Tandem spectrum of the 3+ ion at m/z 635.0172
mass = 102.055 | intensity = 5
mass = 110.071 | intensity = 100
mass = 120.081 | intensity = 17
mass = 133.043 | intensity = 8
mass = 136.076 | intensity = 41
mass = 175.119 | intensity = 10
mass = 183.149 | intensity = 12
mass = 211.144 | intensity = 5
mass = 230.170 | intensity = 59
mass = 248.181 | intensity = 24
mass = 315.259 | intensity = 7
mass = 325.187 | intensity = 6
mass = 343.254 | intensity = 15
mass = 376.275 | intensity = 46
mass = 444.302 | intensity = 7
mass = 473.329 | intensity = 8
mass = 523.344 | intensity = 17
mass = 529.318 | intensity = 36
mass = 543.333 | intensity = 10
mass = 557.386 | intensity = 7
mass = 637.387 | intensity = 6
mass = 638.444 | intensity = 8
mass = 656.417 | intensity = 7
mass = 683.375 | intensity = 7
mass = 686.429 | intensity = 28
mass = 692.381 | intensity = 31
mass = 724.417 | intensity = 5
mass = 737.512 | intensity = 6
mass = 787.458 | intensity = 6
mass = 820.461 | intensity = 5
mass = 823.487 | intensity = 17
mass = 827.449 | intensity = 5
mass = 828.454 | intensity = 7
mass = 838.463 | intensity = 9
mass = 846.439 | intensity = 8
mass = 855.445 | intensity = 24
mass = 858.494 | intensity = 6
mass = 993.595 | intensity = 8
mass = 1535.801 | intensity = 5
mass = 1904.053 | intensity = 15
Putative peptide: (tmt)-LADYYPINSNFK(tmt)
Assignment confidence: 99%
Elemental formula: C84[13C]8H137N17[15N]2O24; Error: +0.2 ppm; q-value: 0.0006; From protein: Electrogenic sodium bicarbonate cotransporter 1 (SLC4A4, Q9Y6R1); Organism: Homo sapiens; Measured neutral mass: 1902.030 Da
Identified fragments: 376.275 (y1+) | 523.344 (y2+) | 637.387 (y3+) | 724.417 (y4+) | 838.463 (y5+) | 343.254 (b1+) | 529.318 (b3+) | 692.381 (b4+) | 855.445 (b5+) | 315.259 (a1+) | 827.449 (a5+) | 325.187 (int PIN) | 120.081 (immonium F) | 136.076 (immonium Y) | 230.170 (tag ion)

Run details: Source species: Homo sapiens. Pilot study mapping proteome and phosphoproteome changes in Barrett's esophagus lesions versus paired adjacent normal squamous tissue and biopsies from non-Barrett's patients. Two cohorts of ten biopsies each (discovery, deeply fractionated; validation, shallow) were TMT-multiplexed, with phosphopeptide enrichment. The sample: material: esophageal biopsy; multiplexed: Barrett's esophagus, paired adjacent normal and non-Barrett's control biopsies. Protease: trypsin. The experiment used Q Exactive HF-X as its mass spectrometer. The peak lists were processed by MaxQuant, which moves fragments of known charge to their 1+ m/z.